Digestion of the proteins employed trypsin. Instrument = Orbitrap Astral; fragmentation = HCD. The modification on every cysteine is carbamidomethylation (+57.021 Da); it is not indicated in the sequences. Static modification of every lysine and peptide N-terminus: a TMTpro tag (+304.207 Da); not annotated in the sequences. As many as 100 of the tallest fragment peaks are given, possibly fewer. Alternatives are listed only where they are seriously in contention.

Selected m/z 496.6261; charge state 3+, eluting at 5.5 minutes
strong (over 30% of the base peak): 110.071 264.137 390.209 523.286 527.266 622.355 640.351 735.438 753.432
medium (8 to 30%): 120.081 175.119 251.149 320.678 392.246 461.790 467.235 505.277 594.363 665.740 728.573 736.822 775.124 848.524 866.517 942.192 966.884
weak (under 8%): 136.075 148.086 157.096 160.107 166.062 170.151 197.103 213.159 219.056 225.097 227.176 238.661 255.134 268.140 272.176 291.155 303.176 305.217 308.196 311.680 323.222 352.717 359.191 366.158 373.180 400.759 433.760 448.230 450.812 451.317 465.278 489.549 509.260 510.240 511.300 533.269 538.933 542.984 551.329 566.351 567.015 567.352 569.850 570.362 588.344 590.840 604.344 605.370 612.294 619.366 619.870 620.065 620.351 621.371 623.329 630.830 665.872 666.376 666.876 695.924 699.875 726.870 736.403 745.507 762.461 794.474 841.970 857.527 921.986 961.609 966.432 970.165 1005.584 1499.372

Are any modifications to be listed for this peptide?
The answer is no.

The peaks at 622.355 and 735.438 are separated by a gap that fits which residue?
Gap 113.083: leucine or isoleucine (L/I), residue mass 113.084.

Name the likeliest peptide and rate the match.
SMVLLLHSQR
Assignment confidence: secure

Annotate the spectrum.
110.071: imm(H) | 175.119: y1 | 197.103: int HS-CO | 213.159: int VL | 225.097: int HS | 227.176: int LL | 251.149: int LH | 255.134: y4-H2O^2 | 264.137: y4^2 | 303.176: y2 | 305.217: tag ion | 320.678: y5^2 | 373.180: y3-NH3 | 390.209: y3 | 392.246: b1 | 433.760: y7^2 | 505.277: b2-H2O | 509.260: y4-H2O | 510.240: y4-NH3 | 523.286: b2 | 527.266: y4 | 594.363: a3 | 604.344: b3-H2O | 622.355: b3 | 623.329: y5-NH3 | 640.351: y5 | 735.438: b4 | 736.403: y6-NH3 | 753.432: y6 | 848.524: b5 | 866.517: y7 | 961.609: b6

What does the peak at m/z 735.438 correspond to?
That's b4 at m/z 735.438, in other words the first 4 residues (SMVL), charge 1+.

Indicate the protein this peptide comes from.
Teneurin-3 (TENM3, Q9P273), residues 1868 to 1877; number of other genes with the same peptide: 1.